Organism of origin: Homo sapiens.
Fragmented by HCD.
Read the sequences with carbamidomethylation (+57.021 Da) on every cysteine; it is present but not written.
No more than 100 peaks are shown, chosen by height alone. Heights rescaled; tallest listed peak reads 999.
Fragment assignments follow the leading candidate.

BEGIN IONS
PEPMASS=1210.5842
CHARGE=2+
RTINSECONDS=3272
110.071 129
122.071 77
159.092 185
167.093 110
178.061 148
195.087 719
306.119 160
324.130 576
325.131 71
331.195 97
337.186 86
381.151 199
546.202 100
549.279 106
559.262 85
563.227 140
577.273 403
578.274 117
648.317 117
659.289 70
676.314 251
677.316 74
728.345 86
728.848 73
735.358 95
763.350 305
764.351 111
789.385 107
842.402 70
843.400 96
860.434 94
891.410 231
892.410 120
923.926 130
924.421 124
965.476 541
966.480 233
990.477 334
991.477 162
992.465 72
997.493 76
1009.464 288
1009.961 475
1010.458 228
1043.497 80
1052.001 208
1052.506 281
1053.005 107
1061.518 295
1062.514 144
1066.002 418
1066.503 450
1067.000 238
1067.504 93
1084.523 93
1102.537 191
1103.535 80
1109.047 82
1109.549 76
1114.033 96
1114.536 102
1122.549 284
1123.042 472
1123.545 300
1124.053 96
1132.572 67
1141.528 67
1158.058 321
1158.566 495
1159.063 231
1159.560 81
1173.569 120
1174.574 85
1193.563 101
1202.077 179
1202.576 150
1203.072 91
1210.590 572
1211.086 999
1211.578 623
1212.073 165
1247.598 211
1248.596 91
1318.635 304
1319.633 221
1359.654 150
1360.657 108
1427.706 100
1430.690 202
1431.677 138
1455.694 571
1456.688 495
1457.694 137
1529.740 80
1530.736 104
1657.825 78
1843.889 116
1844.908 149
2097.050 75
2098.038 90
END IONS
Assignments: y9 = 965.476, y10 = 1102.537, y11 = 1173.569, y12 = 1359.654, y13 = 1430.690, y14 = 1529.740, y15 = 1657.825, y16 = 1843.889, y19 = 2097.050, b2 = 195.087, b3 = 324.130, b4 = 381.151, b6 = 577.273, b7 = 763.350, b8 = 891.410, b9 = 990.477, b10 = 1061.518, b11 = 1247.598, b12 = 1318.635, b13 = 1455.694, b13++ = 728.345, b15++ = 842.402, b16++ = 923.926, b18++ = 1009.464, b19++ = 1066.002, b20++ = 1122.549, b21++ = 1158.058, y10-H2O = 1084.523, b3-H2O = 306.119, b6-H2O = 559.262, b10-H2O = 1043.497, b20-NH3++ = 1114.033, a2 = 167.093, a6 = 549.279, a7 = 735.358, a13 = 1427.706, precursor-NH3++ = 1202.077, precursor++ = 1210.590, int(PMYGN) = 563.227, int(PMYGNI) = 676.314, imm H = 110.071, imm W = 159.092, b3 isotope = 325.131, b6 isotope = 578.274, int(PMYGNI) isotope = 677.316, b13++ isotope = 728.848, b7 isotope = 764.351, b8 isotope = 892.410, b16++ isotope = 924.421, y9 isotope = 966.480, b9 isotope = 991.477, b18++ isotope = 1009.961, b18++ 2nd isotope = 1010.458, b10 isotope = 1062.514, b19++ isotope = 1066.503, b19++ 2nd isotope = 1067.000, b19++ 3rd isotope = 1067.504, y10 isotope = 1103.535, b20-NH3++ isotope = 1114.536, b20++ isotope = 1123.042, b20++ 2nd isotope = 1123.545, b20++ 3rd isotope = 1124.053, b21++ isotope = 1158.566, b21++ 2nd isotope = 1159.063, b21++ 3rd isotope = 1159.560, y11 isotope = 1174.574, precursor-NH3++ isotope = 1202.576, precursor-NH3++ 2nd isotope = 1203.072, precursor++ isotope = 1211.086, precursor++ 2nd isotope = 1211.578, precursor++ 3rd isotope = 1212.073, b11 isotope = 1248.596, b12 isotope = 1319.633, y12 isotope = 1360.657, b13 isotope = 1456.688, b13 2nd isotope = 1457.694, y14 isotope = 1530.736, y16 isotope = 1844.908, y19 isotope = 2098.038
Call: GHEGPVWQVAWAHPMYGNILAS
Certainty: high, 99%
Modifications: none
Molecular formula: C112H158N30O29S
Matched intensity: 89%
Cleavages seen: 17 of 21
Neutral mass: 2419.154 Da